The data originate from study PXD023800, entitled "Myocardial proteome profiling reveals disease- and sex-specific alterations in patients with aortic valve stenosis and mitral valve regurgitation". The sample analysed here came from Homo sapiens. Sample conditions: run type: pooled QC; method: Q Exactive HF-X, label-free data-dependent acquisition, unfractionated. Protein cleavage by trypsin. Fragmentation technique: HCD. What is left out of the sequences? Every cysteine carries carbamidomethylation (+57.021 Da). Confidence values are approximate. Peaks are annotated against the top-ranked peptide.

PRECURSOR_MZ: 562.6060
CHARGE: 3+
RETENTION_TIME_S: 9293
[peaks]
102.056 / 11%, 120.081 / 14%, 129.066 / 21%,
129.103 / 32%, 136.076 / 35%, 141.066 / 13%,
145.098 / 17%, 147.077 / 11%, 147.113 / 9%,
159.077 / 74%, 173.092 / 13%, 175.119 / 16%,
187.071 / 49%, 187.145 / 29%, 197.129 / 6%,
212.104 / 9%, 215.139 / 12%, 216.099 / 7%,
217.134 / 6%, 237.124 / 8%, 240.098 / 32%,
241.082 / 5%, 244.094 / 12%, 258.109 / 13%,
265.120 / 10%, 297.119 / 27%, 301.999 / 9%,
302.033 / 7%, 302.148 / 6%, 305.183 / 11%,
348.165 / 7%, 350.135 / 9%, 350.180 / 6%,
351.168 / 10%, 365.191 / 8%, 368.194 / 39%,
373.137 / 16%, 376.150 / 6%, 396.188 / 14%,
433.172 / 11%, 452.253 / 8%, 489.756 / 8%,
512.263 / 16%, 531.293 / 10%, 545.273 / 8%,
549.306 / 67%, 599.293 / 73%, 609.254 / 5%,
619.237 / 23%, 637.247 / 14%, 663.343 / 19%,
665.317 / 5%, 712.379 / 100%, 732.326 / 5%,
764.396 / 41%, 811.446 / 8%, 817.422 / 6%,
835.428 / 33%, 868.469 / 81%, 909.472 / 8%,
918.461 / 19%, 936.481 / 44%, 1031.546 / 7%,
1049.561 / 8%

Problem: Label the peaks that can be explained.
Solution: immonium E 102.056, immonium F 120.081, AG internal 129.066, y1-H2O 129.103, immonium Y 136.076, TA-CO internal 145.098, y1 147.113, a2 159.077, TA internal 173.092, b2 187.071, TI-CO internal 187.145, TI-H2O internal 197.129, NP internal 212.104, TI internal 215.139, a3 216.099, YT-CO internal 237.124, AGE-H2O internal 240.098, b3 244.094, AGE internal 258.109, YT internal 265.120, PFG internal 302.148, y3 305.183, GEY internal 350.135, b4 373.137, y4 452.253, y5-H2O 531.293, y5 549.306, a6 609.254, b6-H2O 619.237, b6 637.247, y6 663.343, b7-H2O 732.326, y7 764.396, y8-H2O 817.422, y8 835.428, y9-H2O 918.461, y9 936.481, y10-H2O 1031.546, y10 1049.561

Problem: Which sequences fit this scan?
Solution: DAGEYTITATNPFGTK [99%]

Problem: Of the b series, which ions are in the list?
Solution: b2, b3, b4 and b6.